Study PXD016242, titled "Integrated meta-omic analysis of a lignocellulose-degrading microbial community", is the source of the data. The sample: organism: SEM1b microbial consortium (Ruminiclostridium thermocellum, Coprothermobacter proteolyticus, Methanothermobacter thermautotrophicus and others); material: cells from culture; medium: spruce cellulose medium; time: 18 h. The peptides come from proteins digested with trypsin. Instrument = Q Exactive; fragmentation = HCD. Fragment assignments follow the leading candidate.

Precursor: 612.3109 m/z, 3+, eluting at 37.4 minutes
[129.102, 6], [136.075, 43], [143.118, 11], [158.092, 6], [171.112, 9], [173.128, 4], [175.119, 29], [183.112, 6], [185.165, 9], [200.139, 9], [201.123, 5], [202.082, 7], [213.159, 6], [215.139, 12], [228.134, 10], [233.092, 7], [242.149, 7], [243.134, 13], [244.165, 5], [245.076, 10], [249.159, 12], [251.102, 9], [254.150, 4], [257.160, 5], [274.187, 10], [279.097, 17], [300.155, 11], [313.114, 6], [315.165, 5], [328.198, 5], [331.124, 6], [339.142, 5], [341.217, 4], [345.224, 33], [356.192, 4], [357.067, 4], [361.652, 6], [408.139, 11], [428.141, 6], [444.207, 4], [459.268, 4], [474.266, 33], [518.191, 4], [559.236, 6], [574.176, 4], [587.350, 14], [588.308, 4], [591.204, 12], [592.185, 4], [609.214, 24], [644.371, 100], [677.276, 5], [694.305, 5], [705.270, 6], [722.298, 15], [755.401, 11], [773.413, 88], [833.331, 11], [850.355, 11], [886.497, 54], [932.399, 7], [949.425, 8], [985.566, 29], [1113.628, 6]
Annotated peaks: y1 = 175.119; y2 = 274.187; y3 = 345.224; y4 = 474.266; y5 = 587.350; y6 = 644.371; y7 = 773.413; y8 = 886.497; y9 = 985.566; y10 = 1113.628; b2 = 279.097; b3 = 408.139; b5 = 609.214; b6 = 722.298; b7 = 850.355; b8 = 949.425; y1-NH3 = 158.092; y2-NH3 = 257.160; y3-NH3 = 328.198; y7-H2O = 755.401; b5-H2O = 591.204; b5-NH3 = 592.185; b6-NH3 = 705.270; b7-NH3 = 833.331; b8-NH3 = 932.399; a2 = 251.102; a6 = 694.305; internal GL-CO = 143.118; internal GL = 171.112; internal VL-CO = 185.165; internal NI-CO = 200.139; internal SN = 202.082; internal VL = 213.159; internal LE-CO = 215.139; internal NI = 228.134; internal IQ = 242.149; internal LE = 243.134; internal DE = 245.076; internal LEG = 300.155; internal ESN-H2O = 313.114; internal SNI = 315.165; internal ESN = 331.124; internal IQV = 341.217; internal NIQ = 356.192; internal ESNI = 444.207; immonium Y = 136.075
Possible identities:
1) YDESNIQVLEGLEAVR (confidence 99%)
Modifications: none; Molecular formula: C79H127N21O29; Theoretical neutral mass: 1833.9109 Da; Precursor mass error: +0.0 ppm; Matched intensity: 88%; Bonds covered: 13 of 15; Protein: DNA gyrase subunit B (gyrB, A3DHZ9); Location: 11-26; Stretches of unproven order: Y1-D2, S4-N5